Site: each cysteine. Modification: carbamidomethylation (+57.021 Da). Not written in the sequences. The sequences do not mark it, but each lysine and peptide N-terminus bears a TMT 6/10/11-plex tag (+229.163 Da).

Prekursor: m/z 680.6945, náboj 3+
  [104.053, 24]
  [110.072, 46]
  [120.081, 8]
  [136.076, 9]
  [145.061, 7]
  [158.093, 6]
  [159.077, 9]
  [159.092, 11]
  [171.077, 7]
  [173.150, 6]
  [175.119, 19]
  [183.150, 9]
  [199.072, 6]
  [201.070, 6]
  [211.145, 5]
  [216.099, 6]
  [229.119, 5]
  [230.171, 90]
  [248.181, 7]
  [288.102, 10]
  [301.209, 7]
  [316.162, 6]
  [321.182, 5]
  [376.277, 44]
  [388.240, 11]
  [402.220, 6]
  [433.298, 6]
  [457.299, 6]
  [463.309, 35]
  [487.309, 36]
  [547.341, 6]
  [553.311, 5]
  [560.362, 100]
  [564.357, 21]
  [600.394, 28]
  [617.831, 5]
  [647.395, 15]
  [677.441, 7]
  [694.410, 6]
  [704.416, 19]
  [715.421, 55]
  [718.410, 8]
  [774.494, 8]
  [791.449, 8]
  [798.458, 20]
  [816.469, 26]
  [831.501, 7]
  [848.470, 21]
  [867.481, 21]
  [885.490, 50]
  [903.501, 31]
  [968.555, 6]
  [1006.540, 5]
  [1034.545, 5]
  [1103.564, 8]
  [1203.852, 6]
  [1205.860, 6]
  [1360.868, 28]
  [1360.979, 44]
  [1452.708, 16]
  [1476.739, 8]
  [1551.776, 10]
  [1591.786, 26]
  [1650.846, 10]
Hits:
* ASVLDTSMSAGSGSPSK (99%)
Bond coverage: 15 of 16; Precursor neutral mass: 2039.062 Da; Order not shown by the fragments: S9-A10
Labelled peaks: imm. M (104.053); internal-GS (145.061); internal-SA (159.077); internal-SAG (216.099); internal-LD (229.119); cleaved tag (230.171); b1 (301.209); y1 (376.277); b2 (388.240); y2 (463.309); b3 (487.309); y3 (560.362); b4 (600.394); y4 (647.395); y5 (704.416); b5 (715.421); y6 (791.449); b6-H2O (798.458); b6 (816.469); y7 (848.470); b7-H2O (885.490); b7 (903.501); y9 (1006.540); b8 (1034.545); b9-H2O (1103.564)

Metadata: Sample source (organism): Homo sapiens. Sample details: strain: iPSC line with NKX2-1 GFP and SFTPC tdTomato reporters; material: iPSC-derived alveolar epithelial type 2 cells; genotype: doxycycline-inducible KRAS G12D in AAVS1; extract: whole proteome; tmt mix: doxycycline vs vehicle. The proteins underwent trypsin digestion. The instrument was Q Exactive HF-X. Where isotope peaks gave a fragment's charge, it was converted to its singly charged m/z.